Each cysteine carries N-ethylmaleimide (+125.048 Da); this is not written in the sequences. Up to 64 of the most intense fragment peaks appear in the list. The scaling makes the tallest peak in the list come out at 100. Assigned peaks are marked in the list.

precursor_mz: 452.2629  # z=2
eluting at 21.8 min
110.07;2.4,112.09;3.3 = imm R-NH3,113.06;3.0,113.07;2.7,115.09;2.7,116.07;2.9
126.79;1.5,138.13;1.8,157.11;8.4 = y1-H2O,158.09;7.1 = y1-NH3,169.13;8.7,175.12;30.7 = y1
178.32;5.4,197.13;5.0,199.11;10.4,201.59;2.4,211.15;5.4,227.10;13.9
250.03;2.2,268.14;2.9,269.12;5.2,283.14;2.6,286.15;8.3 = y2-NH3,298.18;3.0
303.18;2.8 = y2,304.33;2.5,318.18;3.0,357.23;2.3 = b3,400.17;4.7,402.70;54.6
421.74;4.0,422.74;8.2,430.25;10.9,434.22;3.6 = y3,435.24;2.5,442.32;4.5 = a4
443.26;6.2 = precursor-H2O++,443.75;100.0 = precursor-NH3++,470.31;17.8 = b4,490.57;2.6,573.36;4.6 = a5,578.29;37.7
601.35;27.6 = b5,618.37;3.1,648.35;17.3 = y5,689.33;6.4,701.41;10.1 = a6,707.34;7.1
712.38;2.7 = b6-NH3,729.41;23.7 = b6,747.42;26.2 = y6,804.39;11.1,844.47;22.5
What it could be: {"RVTIMQR": "confident"}
Elemental formula: C37H70N14O10S | Precursor mass error: -0.8 ppm | Share of listed intensity explained: 54% | Backbone bonds with an ion: 6 of 6 | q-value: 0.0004
Looks chimeric with: VPEPYNGK (2+, m/z 452.23): 197.13 = b2 | 318.18 = y3 | 578.29 = y5 | 707.34 = y6 | 804.39 = y7

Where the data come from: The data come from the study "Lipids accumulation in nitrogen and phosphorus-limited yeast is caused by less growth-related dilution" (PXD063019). Species listed for the study: Yarrowia lipolytica and Rhodotorula toruloides. The protease here was trypsin. Method used for fragmentation: HCD.